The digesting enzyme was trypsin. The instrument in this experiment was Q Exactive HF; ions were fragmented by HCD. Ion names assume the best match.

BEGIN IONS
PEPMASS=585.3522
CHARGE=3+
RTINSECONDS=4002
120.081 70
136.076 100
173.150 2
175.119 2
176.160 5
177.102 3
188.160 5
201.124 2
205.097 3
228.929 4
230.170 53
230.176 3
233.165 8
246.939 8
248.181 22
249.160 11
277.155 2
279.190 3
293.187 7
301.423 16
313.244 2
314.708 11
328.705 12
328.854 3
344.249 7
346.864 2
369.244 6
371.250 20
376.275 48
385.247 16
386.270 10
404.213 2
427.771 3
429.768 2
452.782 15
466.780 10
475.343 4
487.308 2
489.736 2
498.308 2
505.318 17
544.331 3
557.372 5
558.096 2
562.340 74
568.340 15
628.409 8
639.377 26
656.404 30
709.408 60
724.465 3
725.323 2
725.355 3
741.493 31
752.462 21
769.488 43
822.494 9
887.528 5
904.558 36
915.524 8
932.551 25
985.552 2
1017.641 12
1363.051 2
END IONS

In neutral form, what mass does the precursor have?
1753.035 Da, from (m/z − 1.00728) × 3.

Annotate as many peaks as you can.
m/z 376.275: y1 +K[+229.1629]
m/z 505.318: y2 +E
m/z 562.340: y3 +G
m/z 709.408: y4 +F
m/z 822.494: y5 +I
m/z 985.552: y6 +Y
m/z 386.270: b1 +[+229.1629]-R
m/z 293.187: b3²⁺ +QA
m/z 656.404: b4 +A
m/z 328.705: b4²⁺
m/z 769.488: b5 +L
m/z 385.247: b5²⁺
m/z 932.551: b6 +Y
m/z 466.780: b6²⁺
m/z 487.308: y2-H2O
m/z 544.331: y3-H2O
m/z 568.340: b3-NH3
m/z 639.377: b4-NH3
m/z 752.462: b5-NH3
m/z 915.524: b6-NH3
m/z 557.372: a3
m/z 628.409: a4
m/z 741.493: a5
m/z 904.558: a6
m/z 177.102: int FG-CO
m/z 205.097: int FG
m/z 249.160: int LY-CO
m/z 277.155: int LY
m/z 120.081: imm(F)
m/z 136.076: imm(Y)
m/z 230.170: intact tag

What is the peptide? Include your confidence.
#1 [+229.1629]-RQAALYIFGEK[+229.1629] 99%

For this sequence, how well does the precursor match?
Error in ppm: +3.2 (calculated m/z 585.3504).

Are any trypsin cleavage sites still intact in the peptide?
Total missed: 1 (after R1).